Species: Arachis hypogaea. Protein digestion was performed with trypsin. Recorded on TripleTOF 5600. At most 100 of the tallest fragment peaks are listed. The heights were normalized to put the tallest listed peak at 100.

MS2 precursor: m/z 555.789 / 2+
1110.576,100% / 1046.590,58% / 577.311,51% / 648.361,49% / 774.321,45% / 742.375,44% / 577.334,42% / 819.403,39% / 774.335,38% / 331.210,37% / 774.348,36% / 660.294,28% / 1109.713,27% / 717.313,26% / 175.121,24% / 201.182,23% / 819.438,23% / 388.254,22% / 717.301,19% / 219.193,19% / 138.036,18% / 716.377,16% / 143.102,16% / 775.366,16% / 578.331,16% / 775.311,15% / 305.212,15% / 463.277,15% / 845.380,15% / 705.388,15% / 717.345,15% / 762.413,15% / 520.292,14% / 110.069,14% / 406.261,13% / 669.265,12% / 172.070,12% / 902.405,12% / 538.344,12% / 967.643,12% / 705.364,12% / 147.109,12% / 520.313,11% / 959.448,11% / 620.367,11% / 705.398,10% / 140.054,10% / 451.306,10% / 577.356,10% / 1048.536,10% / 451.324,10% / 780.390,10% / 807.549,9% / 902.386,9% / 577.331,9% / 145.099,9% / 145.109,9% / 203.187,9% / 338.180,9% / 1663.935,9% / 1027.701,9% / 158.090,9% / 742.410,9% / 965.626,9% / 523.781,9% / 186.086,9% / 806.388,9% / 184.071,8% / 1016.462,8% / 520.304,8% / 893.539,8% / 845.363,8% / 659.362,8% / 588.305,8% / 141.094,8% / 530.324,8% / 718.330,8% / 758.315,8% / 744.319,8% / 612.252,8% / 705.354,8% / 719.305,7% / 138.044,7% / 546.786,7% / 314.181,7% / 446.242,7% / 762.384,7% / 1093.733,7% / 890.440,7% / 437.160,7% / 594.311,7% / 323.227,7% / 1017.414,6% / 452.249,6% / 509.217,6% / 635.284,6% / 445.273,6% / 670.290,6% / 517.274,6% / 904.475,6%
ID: [+304.2054]-M[+15.9949]AAAN[+0.9840]GVR
Reliability: fairly high, 90%
Modified residues: an iTRAQ 8-plex tag on the N-terminus, oxidation on M1 and deamidation on N5
Monoisotopic mass: 1109.5806 Da
Bonds covered: 6 of 7
Protein: phosphoglucomutase (alpha-D-glucose-1,6-bisphosphate-dependent) (Ahy_A05g022320, A0A444Z2W0)
Position in protein: 78-85
Order not shown by the fragments: G6-V7
Peaks accounted for: y1-NH3 (158.090); y1 (175.121); whole tag (305.212); y3-NH3 (314.181); y3 (331.210); y4 (446.242); b1 (452.249); y5 (517.274); b3-CH4SO (530.324); parent-H2O++ (546.786); y6 (588.305); b3 (594.311); y7 (659.362); b5-H2O (762.384); b5 (780.390); b6-H2O (819.403)